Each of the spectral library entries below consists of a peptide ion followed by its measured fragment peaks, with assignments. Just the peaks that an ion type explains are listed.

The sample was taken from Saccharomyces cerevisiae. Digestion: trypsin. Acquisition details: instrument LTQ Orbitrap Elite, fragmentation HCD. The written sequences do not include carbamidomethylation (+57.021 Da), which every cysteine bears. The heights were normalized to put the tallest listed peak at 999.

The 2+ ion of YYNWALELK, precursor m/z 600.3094
x=136.076 y=674 [imm(Y)]; x=260.197 y=75 [y2]
x=273.134 y=52 [int(NW-28)]; x=278.113 y=56 [int(YN)]
x=299.139 y=991 [a2]; x=301.128 y=36 [int(NW)]
x=327.134 y=204 [b2]; x=389.237 y=60 [y3]
x=441.178 y=96 [b3]; x=502.322 y=125 [y4]
x=510.260 y=41 [y8-17^2]; x=573.360 y=210 [y5]
x=591.795 y=108 [p-17^2]; x=759.441 y=298 [y6]
x=856.465 y=62 [y7-17]; x=873.485 y=999 [y7]
x=1036.550 y=336 [y8]
ID confidence: very strong

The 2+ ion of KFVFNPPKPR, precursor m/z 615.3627
x=276.169 y=178 [b2]; x=375.238 y=228 [b3]
x=497.322 y=80 [y4]; x=522.310 y=196 [b4]
x=594.373 y=999 [y5]; x=606.846 y=362 [p-17^2]
x=619.327 y=205 [b5-17]; x=636.352 y=186 [b5]
x=708.414 y=450 [y6]; x=855.485 y=579 [y7]
x=954.560 y=628 [y8]; x=1101.633 y=362 [y9]
x=1102.629 y=386 [y9 M+1]
ID confidence: very strong

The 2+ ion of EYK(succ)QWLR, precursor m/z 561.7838
x=175.119 y=344 [y1]; x=265.119 y=331 [a2]
x=288.203 y=240 [y2]; x=415.731 y=348 [y5^2]
x=474.282 y=686 [y3]; x=497.257 y=95 [y6^2]
x=503.217 y=332 [b3-18]; x=521.229 y=232 [b3]
x=552.775 y=114 [p-18^2]; x=585.319 y=242 [y4-17]
x=602.342 y=999 [y4]; x=830.458 y=679 [y5]
ID confidence: very strong

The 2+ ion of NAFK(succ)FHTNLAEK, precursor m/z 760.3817
x=147.113 y=394 [y1]; x=158.092 y=219 [a2]
x=186.086 y=388 [b2]; x=258.143 y=316 [y2-18]
x=276.156 y=231 [y2]; x=333.155 y=319 [b3]
x=347.189 y=258 [y3]; x=561.269 y=414 [b4]
x=594.311 y=216 [y9^2]; x=658.837 y=205 [y10-18^2]
x=667.841 y=942 [y10^2]; x=675.367 y=342 [y6]
x=703.355 y=381 [y11^2]; x=751.378 y=485 [p-18^2]
x=751.874 y=999 [p-17^2]; x=812.421 y=828 [y7]
x=959.500 y=943 [y8]; x=1173.581 y=214 [b9]
x=1187.606 y=744 [y9]; x=1334.684 y=388 [y10]
x=1373.644 y=610 [b11]
ID confidence: very strong

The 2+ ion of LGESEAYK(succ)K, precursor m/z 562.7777
x=147.112 y=69 [y1]; x=171.113 y=199 [b2]
x=272.160 y=78 [a3]; x=300.157 y=247 [b3]
x=375.224 y=119 [y2]; x=538.294 y=206 [y3]
x=569.263 y=74 [b6-18]; x=609.326 y=302 [y4]
x=738.375 y=187 [y5]; x=825.398 y=532 [y6]
x=954.436 y=313 [y7]; x=1011.463 y=999 [y8]
ID confidence: strong
Also possible: LGESEAYKK(succ) (very weak)